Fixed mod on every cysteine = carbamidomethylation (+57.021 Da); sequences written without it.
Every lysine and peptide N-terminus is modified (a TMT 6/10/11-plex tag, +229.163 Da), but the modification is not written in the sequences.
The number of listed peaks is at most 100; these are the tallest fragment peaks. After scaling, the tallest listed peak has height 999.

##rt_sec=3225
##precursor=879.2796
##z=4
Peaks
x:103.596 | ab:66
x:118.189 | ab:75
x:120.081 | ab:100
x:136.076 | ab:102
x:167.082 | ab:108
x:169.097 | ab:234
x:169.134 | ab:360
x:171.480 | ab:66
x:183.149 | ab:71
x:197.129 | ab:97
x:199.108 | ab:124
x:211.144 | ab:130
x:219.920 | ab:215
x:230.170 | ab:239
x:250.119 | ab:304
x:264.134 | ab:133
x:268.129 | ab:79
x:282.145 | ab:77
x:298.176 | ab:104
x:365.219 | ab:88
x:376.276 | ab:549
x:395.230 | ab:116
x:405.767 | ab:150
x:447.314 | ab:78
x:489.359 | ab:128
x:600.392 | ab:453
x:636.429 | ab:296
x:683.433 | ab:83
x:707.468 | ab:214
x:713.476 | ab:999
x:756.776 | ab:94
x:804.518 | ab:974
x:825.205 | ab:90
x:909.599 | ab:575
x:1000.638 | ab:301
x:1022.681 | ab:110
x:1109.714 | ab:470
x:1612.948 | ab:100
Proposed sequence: LGSLLPVLSPTSLPSPLPATLETPVPAFLK
Estimated probability: 90%
PTMs: only the fixed ones
Calculated mass: 3513.0879 Da
Bonds covered: 12 of 29
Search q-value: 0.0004
Protein's organism: Homo sapiens
Precursor neutral mass: 3513.089 Da
Ion assignments:
376.28 y1
489.36 y2
636.43 y3
707.47 y4
804.52 y5
1000.64 y7
1612.95 y13
600.39 b4
713.48 b5
909.60 b7
1022.68 b8
1109.71 b9
169.10 PA internal
169.13 PV-CO internal
183.15 LP-CO internal
197.13 PV internal
199.11 PT internal
211.14 LP internal
264.13 PSP-H2O internal
282.15 PSP internal
298.18 LSP internal
365.22 PVPA internal
395.23 LPSP internal
120.08 imm(F)
230.17 tag ion

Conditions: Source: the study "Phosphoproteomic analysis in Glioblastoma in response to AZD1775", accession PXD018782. In terms of species, the sample is from Homo sapiens. Cleaved with trypsin. The spectra were recorded with HCD fragmentation.